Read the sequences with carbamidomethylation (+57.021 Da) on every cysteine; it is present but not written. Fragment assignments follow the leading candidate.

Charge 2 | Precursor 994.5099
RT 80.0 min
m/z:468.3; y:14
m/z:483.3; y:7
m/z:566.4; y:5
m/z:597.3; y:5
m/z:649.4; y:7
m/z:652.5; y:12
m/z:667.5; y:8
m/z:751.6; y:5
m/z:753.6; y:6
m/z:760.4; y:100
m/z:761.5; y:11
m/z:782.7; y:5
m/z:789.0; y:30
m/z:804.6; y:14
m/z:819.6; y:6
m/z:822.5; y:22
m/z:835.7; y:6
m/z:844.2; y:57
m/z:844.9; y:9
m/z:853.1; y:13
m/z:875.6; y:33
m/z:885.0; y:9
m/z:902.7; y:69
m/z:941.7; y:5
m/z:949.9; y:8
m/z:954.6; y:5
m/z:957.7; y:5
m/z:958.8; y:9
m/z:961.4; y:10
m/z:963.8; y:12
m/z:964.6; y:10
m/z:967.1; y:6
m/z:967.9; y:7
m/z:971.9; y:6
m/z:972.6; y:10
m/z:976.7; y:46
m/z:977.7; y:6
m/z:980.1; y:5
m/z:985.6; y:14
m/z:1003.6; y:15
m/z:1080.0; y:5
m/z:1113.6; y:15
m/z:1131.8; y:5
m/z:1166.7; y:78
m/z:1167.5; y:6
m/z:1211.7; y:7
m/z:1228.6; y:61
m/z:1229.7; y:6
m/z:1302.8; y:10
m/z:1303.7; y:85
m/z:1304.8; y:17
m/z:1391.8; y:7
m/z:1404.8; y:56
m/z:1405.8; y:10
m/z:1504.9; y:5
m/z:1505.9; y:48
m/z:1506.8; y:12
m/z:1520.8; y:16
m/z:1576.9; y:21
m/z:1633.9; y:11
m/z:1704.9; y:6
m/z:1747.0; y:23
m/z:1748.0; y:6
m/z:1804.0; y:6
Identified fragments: 468.3 is y4, 760.4 is y6, 875.6 is y7, 1003.6 is y8, 1166.7 is y9, 1303.7 is y10, 652.5 is y10++, 1404.8 is y11, 1505.9 is y12, 753.6 is y12++, 1576.9 is y13, 789.0 is y13++, 1704.9 is y14, 853.1 is y14++, 483.3 is b5, 822.5 is b8, 1113.6 is b10, 1228.6 is b11, 1391.8 is b12, 1520.8 is b13, 1633.9 is b14, 1747.0 is b15, 844.2 is y14-H2O++, 566.4 is b6-H2O, 667.5 is b7-H2O, 804.6 is b8-H2O, 1211.7 is b11-NH3, 957.7 is a9, 902.7 is y15++ or b16++, 761.5 is y6 isotope, 1167.5 is y9 isotope, 1229.7 is b11 isotope, 1304.8 is y10 isotope, 1405.8 is y11 isotope, 1506.8 is y12 isotope, 1748.0 is b15 isotope
Peptide candidates:
1. AIVQATTHYQDYELIGR[Label:13C(6)15N(4)], probability 0.99
Modifications: a heavy SILAC label on R17
Precursor error: +0.7 ppm
Share of listed intensity explained: 79%
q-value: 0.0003
Protein: Pyridoxal 5'-phosphate synthase subunit PdxS (pdxS, A6QEH1)
Neutral mass: 1987.005 Da

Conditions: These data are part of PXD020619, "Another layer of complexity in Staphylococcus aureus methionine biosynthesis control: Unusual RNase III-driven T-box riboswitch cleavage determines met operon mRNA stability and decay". The specimen is from Staphylococcus aureus subsp. aureus str. Newman. Enzyme used for proteolysis: trypsin. Fragmentation = CID. Fragment masses are of low resolution, good to about 0.5 m/z.